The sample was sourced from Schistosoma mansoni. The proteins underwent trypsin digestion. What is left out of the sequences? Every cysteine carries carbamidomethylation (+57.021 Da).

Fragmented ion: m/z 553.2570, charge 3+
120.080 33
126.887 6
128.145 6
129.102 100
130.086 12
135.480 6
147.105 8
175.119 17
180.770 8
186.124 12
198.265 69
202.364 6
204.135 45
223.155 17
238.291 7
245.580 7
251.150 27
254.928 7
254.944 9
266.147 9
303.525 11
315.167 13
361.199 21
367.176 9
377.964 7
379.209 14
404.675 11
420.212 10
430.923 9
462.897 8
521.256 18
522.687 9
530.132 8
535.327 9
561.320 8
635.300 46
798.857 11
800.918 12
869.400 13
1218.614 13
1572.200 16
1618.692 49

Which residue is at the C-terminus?
Lysine, K.

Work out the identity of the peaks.
204.14 = y2 +GK | 420.21 = y4 +SE | 521.26 = y5 +T | 635.30 = y6 +N | 869.40 = y8 +SF | 251.15 = b2 +HL | 379.21 = b3 +Q | 129.10 = y1-18 | 130.09 = y1-17 | 186.12 = y2-18 | 315.17 = y3-18 | 361.20 = b3-18 | 223.16 = a2 | 120.08 = immonium F

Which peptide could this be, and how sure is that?
HLQHGTDSFNTSEGK - 99%

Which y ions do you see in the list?
y2, y4, y5, y6 and y8.

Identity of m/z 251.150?
Peak m/z 251.150 -> b2: the first 2 residues (HL), charge 1+.

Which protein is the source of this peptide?
Putative arf gtpase-activating protein (A0A3Q0KQ26), residues 367 to 381; the same sequence is also encoded elsewhere (other genes: 2).